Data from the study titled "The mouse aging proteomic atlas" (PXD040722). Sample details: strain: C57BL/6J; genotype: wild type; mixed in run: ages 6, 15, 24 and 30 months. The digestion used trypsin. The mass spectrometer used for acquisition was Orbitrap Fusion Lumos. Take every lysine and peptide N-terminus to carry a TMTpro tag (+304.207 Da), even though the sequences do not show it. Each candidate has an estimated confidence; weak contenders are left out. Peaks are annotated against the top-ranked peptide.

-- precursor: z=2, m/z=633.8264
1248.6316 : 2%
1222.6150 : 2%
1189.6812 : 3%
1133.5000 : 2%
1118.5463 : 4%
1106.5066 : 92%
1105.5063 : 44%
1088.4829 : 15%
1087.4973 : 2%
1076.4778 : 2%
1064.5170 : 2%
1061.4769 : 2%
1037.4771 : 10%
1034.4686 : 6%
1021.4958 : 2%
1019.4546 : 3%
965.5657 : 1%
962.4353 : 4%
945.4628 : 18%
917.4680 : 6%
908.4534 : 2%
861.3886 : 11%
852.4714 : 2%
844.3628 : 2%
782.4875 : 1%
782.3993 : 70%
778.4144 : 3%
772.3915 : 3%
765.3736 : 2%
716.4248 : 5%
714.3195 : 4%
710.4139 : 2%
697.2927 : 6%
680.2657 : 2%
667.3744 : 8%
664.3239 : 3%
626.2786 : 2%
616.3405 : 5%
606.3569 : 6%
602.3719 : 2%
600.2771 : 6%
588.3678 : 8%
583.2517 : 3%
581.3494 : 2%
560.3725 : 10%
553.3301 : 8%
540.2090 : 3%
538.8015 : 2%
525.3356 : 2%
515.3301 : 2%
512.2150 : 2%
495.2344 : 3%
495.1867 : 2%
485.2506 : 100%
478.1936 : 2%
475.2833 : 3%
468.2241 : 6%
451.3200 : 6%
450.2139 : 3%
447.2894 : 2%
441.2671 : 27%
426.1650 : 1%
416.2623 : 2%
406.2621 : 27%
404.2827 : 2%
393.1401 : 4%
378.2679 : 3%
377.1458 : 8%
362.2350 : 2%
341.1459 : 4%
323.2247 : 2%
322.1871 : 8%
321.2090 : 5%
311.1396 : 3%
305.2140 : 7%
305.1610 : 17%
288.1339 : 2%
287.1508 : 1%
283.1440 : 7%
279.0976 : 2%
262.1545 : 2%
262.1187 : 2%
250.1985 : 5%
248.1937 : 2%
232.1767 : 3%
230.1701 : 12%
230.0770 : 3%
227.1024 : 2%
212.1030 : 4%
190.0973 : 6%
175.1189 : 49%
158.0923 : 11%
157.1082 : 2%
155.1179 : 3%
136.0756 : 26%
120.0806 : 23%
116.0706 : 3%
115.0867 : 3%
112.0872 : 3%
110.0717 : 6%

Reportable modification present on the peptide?
No reportable modification.

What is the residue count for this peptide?
The peptide is 7 residues long.

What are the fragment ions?
immonium R-NH3 = 112.09; immonium F = 120.08; immonium Y = 136.08; y1-H2O = 157.11; y1-NH3 = 158.09; y1 = 175.12; internal ND = 230.08; internal FN = 262.12; internal DY = 279.10; internal YF-CO = 283.14; y2-NH3 = 305.16; whole tag = 305.21; internal YF = 311.14; y2 = 322.19; internal FND = 377.15; a1 = 378.27; internal NDY = 393.14; b1 = 406.26; internal DYF = 426.17; y3-NH3 = 468.22; y3 = 485.25; a2 = 525.34; internal FNDY = 540.21; b2 = 553.33; y4-NH3 = 583.25; y4 = 600.28; b3 = 667.37; y5-NH3 = 697.29; y5 = 714.32; b4-NH3 = 765.37; b4 = 782.40; y6-NH3 = 844.36; y6 = 861.39; a5 = 917.47; b5 = 945.46

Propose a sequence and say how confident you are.
TFNDYFR
ID confidence: near certain, 99%

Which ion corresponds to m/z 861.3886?
The ion y6 gives the peak at m/z 861.3886; it corresponds to the last 6 residues (FNDYFR), charge 1+.

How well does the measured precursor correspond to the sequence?
From the calculated m/z, 633.8255, an error of +1.4 ppm follows.